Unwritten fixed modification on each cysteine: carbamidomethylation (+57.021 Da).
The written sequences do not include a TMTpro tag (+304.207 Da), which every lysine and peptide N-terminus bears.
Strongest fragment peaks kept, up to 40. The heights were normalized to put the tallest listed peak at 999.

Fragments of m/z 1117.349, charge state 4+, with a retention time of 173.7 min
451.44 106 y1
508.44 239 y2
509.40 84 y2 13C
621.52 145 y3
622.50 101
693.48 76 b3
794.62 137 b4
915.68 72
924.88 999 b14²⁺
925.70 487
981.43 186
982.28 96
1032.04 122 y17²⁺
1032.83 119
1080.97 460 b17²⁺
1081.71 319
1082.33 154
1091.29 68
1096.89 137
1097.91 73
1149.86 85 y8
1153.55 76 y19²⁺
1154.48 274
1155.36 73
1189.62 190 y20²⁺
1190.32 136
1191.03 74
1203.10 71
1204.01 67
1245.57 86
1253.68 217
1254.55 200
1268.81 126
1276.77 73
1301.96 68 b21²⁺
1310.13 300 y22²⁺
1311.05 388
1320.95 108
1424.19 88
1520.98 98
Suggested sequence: M(ox)IQTPDADLDVTNIIQADEPTTLTTNALDLNSVLGK picked at isotope +1, probability 35%; or M(ox)IQTPDADLDVTN(deam)IIQADEPTTLTTNALDLNSVLGK, probability 20%; or M(ox)IQTPDADLDVTNIIQADEPTTLTTN(deam)ALDLNSVLGK, probability 15%; or M(ox)IQTPDADLDVTNIIQ(deam)ADEPTTLTTNALDLNSVLGK, probability 5%
Measured neutral mass: 4465.367 Da (M+1 peak)

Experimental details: The sample material stems from Homo sapiens. Experimental condition: strain: Ramos; material: cells. Digestion protease: trypsin. Method used for fragmentation: CID. Expect fragment mass errors of up to 0.5 m/z.